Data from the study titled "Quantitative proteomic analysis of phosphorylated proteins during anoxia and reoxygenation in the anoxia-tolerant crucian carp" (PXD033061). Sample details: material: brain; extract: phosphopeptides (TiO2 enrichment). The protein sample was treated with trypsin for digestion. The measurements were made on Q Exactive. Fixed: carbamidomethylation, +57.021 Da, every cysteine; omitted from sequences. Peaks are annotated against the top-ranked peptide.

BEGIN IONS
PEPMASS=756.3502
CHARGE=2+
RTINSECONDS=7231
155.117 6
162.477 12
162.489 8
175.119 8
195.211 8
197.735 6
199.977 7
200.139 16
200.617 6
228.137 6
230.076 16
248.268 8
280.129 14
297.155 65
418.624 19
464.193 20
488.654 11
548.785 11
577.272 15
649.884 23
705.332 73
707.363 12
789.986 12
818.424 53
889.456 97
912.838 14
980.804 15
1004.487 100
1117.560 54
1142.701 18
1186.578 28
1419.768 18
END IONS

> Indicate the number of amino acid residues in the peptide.
Length: 12 residues.

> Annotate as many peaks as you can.
  175.119 y1
  464.193 y3
  577.272 y4
  705.332 y5
  818.424 y6
  889.456 y7
  1004.487 y8
  1117.560 y9
  228.137 b2
  1186.578 y10-H3PO4
  297.155 b3-H3PO4
  200.139 a2
  707.363 parent-H3PO4(2+)

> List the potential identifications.
NLS(+79.97)LDAIQLCER
Confidence: 0.99

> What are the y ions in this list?
y1, y3, y4, y5, y6, y7, y8 and y9.